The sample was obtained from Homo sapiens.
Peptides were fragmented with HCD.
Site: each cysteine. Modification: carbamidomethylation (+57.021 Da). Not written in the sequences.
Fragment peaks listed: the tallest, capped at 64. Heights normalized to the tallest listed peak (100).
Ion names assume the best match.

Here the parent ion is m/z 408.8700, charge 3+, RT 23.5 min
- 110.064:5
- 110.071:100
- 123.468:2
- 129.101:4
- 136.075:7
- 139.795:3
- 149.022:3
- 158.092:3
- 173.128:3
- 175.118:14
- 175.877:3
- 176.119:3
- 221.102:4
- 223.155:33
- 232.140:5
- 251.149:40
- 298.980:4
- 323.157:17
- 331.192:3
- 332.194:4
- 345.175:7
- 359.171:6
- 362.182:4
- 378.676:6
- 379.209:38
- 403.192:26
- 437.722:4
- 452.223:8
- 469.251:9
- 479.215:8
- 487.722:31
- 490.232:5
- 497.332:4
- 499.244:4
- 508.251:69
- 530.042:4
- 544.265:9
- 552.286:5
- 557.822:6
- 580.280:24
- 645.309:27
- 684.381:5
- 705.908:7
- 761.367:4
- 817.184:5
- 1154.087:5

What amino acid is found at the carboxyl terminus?
R = arginine.

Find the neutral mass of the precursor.
From (m/z − 1.00728) × 3 we get 1223.588 Da.

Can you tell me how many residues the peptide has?
10 residues long.

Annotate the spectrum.
| m/z | ion |
|---|---|
| 110.071 | Imm-H |
| 508.251 | y4+ |
| 251.149 | b2+ |
| 379.209 | y3+ |
| 223.155 | a2+ |
| 487.722 | y8++ |
| 645.309 | y5+ |
| 403.192 | prec-NH3+++ |
| 580.280 | b5+ |
| 323.157 | y5++ |
| 175.118 | y1+ |
| 544.265 | y9++ |
| 452.223 | b4+ |
| 479.215 | y8-NH3++ |
| 359.171 | b6++ |
| 378.676 | y6-NH3++ |
| 490.232 | y4-H2O+ |
| 552.286 | a5+ |
| 232.140 | y2+ |
| 362.182 | y3-NH3+ |
| 158.092 | y1-NH3+ |
| 176.119 | y1+ iso1 |

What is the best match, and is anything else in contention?
* HLSNQHEFGR (90%)